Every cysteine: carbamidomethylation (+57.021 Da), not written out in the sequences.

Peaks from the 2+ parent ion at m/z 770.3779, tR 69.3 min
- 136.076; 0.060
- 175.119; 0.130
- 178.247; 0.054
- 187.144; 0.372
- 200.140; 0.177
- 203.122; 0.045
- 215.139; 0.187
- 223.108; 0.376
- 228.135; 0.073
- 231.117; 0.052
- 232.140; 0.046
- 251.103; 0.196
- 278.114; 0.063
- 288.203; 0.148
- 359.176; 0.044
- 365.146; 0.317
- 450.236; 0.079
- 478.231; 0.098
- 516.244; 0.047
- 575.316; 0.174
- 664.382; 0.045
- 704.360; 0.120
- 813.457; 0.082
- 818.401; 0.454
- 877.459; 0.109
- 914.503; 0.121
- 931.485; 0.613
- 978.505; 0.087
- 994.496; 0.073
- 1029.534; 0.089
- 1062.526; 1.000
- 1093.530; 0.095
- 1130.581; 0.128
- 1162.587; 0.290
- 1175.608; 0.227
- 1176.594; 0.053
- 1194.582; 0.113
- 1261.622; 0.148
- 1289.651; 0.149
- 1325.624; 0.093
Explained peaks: 1062.526 [y(9)], 931.485 [y(8)], 818.401 [y(7)], 223.108 [a(2)], 365.146 [b(3)], 1175.608 [y(10)], 251.103 [b(2)], 200.140 [int NI-CO], 575.316 [y(5)], 1289.651 [y(11)], 288.203 [y(2)], 175.119 [y(1)], 704.360 [y(6)], 478.231 [b(4)], 450.236 [a(4)], 228.135 [int NI], 278.114 [int YN], 136.076 [imm. Y], 359.176 [int NIM]
Peptide matches: {"SYNIMLNESAEIR": "very high"}
Modified residues: none
Precursor error: +0.9 ppm
Matched intensity: 66%
Bonds covered: 9 of 12
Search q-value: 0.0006
Protein: Xylose import ATP-binding protein XylG (xylG, Q2RGX2)
Neutral mass: 1538.741 Da
Order not shown by the fragments: S1-Y2, S9-E11

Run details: The specimen is from Moorella thermoacetica ATCC 39073. The sample: strain: ATCC 39073. Proteins were subjected to digestion with trypsin. Tandem mass spectra were obtained on Orbitrap Fusion Lumos by means of HCD fragmentation.